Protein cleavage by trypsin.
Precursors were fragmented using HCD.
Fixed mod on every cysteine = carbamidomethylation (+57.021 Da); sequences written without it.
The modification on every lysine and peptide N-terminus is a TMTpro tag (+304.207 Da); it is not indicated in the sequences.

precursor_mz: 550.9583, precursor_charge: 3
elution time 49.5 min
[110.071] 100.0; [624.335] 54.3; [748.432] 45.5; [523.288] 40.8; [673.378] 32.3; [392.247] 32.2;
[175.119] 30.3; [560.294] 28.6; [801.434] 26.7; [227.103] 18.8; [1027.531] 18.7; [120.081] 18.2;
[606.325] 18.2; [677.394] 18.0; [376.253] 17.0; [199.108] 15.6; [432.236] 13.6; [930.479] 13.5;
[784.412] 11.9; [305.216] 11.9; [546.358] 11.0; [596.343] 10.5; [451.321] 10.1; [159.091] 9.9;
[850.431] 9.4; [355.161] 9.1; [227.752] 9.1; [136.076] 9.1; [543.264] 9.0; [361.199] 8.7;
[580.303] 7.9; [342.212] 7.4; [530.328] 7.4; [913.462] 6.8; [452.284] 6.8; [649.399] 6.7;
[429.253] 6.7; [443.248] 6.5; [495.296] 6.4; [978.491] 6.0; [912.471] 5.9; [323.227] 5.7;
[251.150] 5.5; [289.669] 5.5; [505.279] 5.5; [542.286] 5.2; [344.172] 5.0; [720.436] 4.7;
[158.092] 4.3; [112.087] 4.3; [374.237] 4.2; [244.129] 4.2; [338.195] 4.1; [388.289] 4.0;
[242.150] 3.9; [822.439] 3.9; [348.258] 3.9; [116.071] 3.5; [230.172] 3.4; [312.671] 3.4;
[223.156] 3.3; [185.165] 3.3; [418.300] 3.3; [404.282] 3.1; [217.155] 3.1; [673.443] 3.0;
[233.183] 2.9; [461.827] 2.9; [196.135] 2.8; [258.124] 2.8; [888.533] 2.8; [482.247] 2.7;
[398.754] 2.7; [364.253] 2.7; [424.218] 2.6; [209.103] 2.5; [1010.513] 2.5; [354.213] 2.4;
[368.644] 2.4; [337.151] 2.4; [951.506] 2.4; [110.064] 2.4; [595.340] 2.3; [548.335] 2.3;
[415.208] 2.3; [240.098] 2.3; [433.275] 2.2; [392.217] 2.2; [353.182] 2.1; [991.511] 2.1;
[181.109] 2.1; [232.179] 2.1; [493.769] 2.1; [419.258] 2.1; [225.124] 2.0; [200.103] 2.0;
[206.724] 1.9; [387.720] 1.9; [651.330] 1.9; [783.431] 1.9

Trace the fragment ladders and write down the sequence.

With a charge of 3+, the precursor at m/z 550.9583 amounts to 1649.853 Da as a neutral molecule.

In the y series, reading runs from the C-terminus and begins at water plus a proton (19.018):
y1 175.119: +156.101 = R
y2 361.199: +186.080 = W
y3 432.236: +71.037 = A
y4 560.294: +128.058 = Q
y5 673.378: +113.084 = L/I
y6 801.434: +128.056 = Q
y7 930.479: +129.045 = E
y8 1027.531: +97.052 = P
Remaining mass between the last y ion and MH+: 623.33 = an unresolved gap

From a start of one proton (1.007), the b ions read from the N-terminal end:
b1 392.247: +391.240 = S with the terminal +304.21
b2 523.288: +131.041 = M
b3 624.335: +101.047 = T
b5 850.431: +226.096 = a gap that may be E + P (this step gives no order)
b6 978.491: +128.060 = Q

The match is SMTPEQLQAWR (calculated mass 1649.852 Da). Telling L from I takes more than these masses.

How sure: near certain, 99%
Peaks accounted for:
y1 175.119
y2 361.199
y3 432.236
y4 560.294
y5 673.378
y6 801.434
y7 930.479
y8 1027.531
b1 392.247
b2 523.288
b3 624.335
b5 850.431
b6 978.491
y1-NH3 158.092
y2-NH3 344.172
y3-NH3 415.208
y4-H2O 542.286
y4-NH3 543.264
y6-NH3 784.412
y7-H2O 912.471
y7-NH3 913.462
y8-NH3 1010.513
b2-H2O 505.279
b3-H2O 606.325
a1 364.253
a2 495.296
a3 596.343
a5 822.439
TP internal 199.108
QA internal 200.103
PE internal 227.103
QL internal 242.150
AW internal 258.124
PEQ-H2O internal 337.151
PEQ internal 355.161
Imm-R-NH3 112.087
Imm-W 159.091
intact tag 305.216